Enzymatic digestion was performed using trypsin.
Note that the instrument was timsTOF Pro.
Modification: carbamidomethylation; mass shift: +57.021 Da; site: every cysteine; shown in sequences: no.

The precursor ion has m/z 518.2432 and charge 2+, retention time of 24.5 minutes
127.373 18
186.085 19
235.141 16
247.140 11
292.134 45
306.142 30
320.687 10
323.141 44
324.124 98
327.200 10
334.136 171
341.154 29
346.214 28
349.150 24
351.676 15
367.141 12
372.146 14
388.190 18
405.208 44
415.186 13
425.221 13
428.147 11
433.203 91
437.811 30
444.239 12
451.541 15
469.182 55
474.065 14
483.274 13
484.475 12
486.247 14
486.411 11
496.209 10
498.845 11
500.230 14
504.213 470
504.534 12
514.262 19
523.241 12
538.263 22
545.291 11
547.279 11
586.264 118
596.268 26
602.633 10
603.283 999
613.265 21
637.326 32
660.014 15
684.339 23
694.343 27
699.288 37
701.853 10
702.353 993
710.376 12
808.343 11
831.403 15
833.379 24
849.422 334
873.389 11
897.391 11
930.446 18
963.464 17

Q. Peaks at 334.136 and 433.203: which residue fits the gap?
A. The step is 99.067; valine (V) has residue mass 99.068 and matches it.

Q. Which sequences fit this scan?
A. DAFVVYQGH
Chance of being right: 99%
Other possibilities: none in contention

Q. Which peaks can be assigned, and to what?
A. 603.283 [y5]; 702.353 [y6]; 504.213 [y4]; 849.422 [y7]; 334.136 [b3]; 586.264 [y5-NH3]; 324.124 [y3-NH3]; 433.203 [b4]; 323.141 [y3-H2O]; 405.208 [a4]; 306.142 [a3]; 341.154 [y3]; 349.150 [int YQG]; 186.085 [int QG]; 514.262 [b5-H2O]; 351.676 [y6^2+]; 425.221 [y7^2+]; 415.186 [b4-H2O]; 247.140 [int FV]

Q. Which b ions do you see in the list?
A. b3 and b4.

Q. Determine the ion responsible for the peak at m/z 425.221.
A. The peak at m/z 425.221 is assigned to y7^2+, which represents the last 7 residues (FVVYQGH), charge 2+.

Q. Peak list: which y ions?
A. y3, y4, y5, y6 and y7.